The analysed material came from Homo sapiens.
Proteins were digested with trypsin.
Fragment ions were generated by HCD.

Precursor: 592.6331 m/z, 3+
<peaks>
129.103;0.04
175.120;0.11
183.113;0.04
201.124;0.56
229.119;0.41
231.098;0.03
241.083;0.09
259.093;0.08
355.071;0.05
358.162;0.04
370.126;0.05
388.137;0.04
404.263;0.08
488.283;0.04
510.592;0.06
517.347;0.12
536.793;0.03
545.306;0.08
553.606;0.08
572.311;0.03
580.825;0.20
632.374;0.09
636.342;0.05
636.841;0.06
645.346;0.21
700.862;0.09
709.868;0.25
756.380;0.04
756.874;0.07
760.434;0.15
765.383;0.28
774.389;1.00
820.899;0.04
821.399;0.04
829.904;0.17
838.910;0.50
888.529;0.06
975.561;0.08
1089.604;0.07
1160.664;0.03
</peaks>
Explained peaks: y1 = 175.120, y3 = 404.263, y4 = 517.347, y5 = 632.374, y6 = 760.434, y7 = 888.529, y8 = 975.561, y8^2+ = 488.283, y9 = 1089.604, y9^2+ = 545.306, y10^2+ = 580.825, y11^2+ = 645.346, y12^2+ = 709.868, y13^2+ = 774.389, y14^2+ = 838.910, b2 = 229.119, b3 = 358.162, y9-17^2+ = 536.793, y10-17^2+ = 572.311, y11-18^2+ = 636.342, y12-18^2+ = 700.862, y13-18^2+ = 765.383, y14-18^2+ = 829.904, a2 = 201.124, internal EE-28 = 231.098, internal EE-18 = 241.083, internal EE = 259.093, internal EEE-18 = 370.126, internal EEE = 388.137, y11-18^2+ isotope = 636.841
Putative peptide: VEEEEANSKQN[Deamidated]ITKR
Estimated probability: 0.98
Runners-up: none
Modified residues: deamidation on N11 | Calculated mass: 1774.8697 Da | Intensity explained: 91% | Organism: Homo sapiens | Order taken from the database: T13-K14